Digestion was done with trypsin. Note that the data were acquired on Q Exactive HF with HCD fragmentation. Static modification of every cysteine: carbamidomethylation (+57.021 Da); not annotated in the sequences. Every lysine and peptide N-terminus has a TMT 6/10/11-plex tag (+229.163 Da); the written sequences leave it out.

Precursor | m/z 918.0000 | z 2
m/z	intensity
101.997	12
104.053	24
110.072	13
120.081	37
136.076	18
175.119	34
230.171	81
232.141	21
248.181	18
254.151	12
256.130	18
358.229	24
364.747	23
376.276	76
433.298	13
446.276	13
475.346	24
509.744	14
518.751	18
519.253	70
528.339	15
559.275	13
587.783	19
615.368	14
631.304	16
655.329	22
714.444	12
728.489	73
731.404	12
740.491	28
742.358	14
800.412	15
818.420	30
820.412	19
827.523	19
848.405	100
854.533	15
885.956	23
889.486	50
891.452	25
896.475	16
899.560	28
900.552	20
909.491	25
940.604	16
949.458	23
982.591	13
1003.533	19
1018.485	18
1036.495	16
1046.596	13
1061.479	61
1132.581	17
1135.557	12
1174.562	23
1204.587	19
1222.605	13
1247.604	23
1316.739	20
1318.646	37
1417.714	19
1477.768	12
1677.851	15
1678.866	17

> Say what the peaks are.
m/z 175.119: y(1) +R
m/z 232.141: y(2) +G
m/z 519.253: y(5) +GTE
m/z 1477.768: y(14)
m/z 358.229: b(1) +Q
m/z 528.339: b(3) +GL
m/z 615.368: b(4) +S
m/z 827.523: b(6) +VL
m/z 940.604: b(7) +L
m/z 1316.739: b(10) +FND
m/z 909.491: precursor-17(2+)
m/z 120.081: F immonium
m/z 230.171: intact tag

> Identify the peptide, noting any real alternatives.
QGLSVLLFNDGTEGR
ID confidence: 99%

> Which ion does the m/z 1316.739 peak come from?
What appears at m/z 1316.739 is b(10), namely the first 10 residues (QGLSVLLFND), charge 1+.

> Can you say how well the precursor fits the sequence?
Calculated m/z 917.9967 implies an error of +3.6 ppm.